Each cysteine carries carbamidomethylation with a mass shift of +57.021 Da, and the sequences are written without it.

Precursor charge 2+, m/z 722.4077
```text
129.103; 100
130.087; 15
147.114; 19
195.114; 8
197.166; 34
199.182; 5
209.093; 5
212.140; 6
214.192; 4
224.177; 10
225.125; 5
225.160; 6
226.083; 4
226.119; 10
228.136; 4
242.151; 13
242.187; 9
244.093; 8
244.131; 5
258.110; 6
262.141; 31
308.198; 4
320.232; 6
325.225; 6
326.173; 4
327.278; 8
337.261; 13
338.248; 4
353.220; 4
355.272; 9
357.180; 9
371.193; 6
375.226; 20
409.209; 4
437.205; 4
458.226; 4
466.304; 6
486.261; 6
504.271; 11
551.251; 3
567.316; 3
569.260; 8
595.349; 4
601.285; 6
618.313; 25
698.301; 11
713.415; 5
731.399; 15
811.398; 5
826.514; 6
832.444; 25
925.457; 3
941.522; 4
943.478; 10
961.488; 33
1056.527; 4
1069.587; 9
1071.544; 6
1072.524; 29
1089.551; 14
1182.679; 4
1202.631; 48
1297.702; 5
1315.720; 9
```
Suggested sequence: KILQETLNELDK [99%]
Molecular formula: C63H110N16O22
Precursor error: +1.9 ppm
Share of listed intensity explained: 79%
Bonds covered: 11 of 11
Source protein: Signal transducer and activator of transcription 2 (STAT2, P52630)
Location: 197-208
Organism: Homo sapiens
Neutral mass: 1442.801 Da
Annotation: 129.103 -> y1-H2O | 130.087 -> y1-NH3 | 147.114 -> y1 | 214.192 -> a2 | 224.177 -> b2-H2O | 225.160 -> b2-NH3 | 226.083 -> internal NE-H2O | 228.136 -> internal LN | 242.151 -> internal LQ | 242.187 -> b2 | 244.093 -> internal NE | 244.131 -> y2-H2O | 258.110 -> internal QE | 262.141 -> y2 | 327.278 -> a3 | 337.261 -> b3-H2O | 338.248 -> b3-NH3 | 355.272 -> b3 | 357.180 -> internal LNE | 371.193 -> internal LQE | 375.226 -> y3 | 458.226 -> internal ETLN | 466.304 -> b4-NH3 | 486.261 -> y4-H2O | 504.271 -> y4 | 595.349 -> b5-NH3 | 601.285 -> y5-NH3 | 618.313 -> y5 | 731.399 -> y6 | 826.514 -> b7 | 832.444 -> y7 | 943.478 -> y8-H2O | 961.488 -> y8 | 1069.587 -> b9 | 1071.544 -> y9-H2O | 1072.524 -> y9-NH3 | 1089.551 -> y9 | 1182.679 -> b10 | 1202.631 -> y10 | 1297.702 -> b11 | 1315.720 -> y11

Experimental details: Biological source: Homo sapiens. MS2 fragmentation method: HCD.